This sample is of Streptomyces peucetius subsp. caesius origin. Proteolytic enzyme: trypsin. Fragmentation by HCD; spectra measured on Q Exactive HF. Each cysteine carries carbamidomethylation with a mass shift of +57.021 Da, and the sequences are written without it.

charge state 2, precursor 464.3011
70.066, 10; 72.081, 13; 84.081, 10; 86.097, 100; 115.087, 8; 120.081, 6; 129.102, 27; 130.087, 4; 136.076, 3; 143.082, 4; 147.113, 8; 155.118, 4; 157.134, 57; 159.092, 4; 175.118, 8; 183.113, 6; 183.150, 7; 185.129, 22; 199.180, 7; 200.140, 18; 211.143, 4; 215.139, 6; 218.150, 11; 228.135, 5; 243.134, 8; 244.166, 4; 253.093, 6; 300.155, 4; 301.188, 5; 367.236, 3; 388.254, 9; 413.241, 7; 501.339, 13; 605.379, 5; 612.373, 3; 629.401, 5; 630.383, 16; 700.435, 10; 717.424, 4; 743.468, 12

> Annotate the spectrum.
84.081 → imm K-17
86.097 → imm L/I
129.102 → y1-18
130.087 → y1-17
147.113 → y1
157.134 → a2
185.129 → b2
200.140 → y2-18
215.139 → internal-IE-28
218.150 → y2
243.134 → internal-IE
300.155 → internal-ELG
388.254 → y4
413.241 → internal-IELG
501.339 → y5
612.373 → y6-18
630.383 → y6
743.468 → y7

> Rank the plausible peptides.
ALIELGIAK 0.90